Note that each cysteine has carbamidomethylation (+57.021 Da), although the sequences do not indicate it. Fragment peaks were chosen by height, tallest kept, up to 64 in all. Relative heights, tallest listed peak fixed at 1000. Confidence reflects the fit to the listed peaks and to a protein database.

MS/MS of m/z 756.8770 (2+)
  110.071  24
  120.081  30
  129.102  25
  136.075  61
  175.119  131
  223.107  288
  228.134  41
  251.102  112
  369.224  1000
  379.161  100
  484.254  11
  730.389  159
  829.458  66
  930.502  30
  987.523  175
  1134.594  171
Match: SYQFGTVFVDPPR
How sure: 99%
Calculated mass: 1511.7409 Da; Intensity explained: 96%; Protein: tRNA/tmRNA (uracil-C(5))-methyltransferase (trmA, Q88E14); Observed mass: 1511.739 Da
Peak identities:
m/z 120.081: imm(F)
m/z 136.075: imm(Y)
m/z 175.119: y1
m/z 223.107: a2
m/z 251.102: b2
m/z 369.224: y3
m/z 379.161: b3
m/z 484.254: y4
m/z 730.389: y6
m/z 829.458: y7
m/z 930.502: y8
m/z 987.523: y9
m/z 1134.594: y10

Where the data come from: organism=Pseudomonas putida KT2440. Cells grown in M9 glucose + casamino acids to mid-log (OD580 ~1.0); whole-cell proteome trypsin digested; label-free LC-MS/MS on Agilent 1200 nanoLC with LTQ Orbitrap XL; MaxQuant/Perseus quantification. The sample: strain: PaW85 (KT2440 isogenic); material: whole cells; genotype: rluA deletion; medium: M9 glucose + casamino acids; time: mid-log phase. Proteins were proteolysed with trypsin. Run on LTQ Orbitrap XL.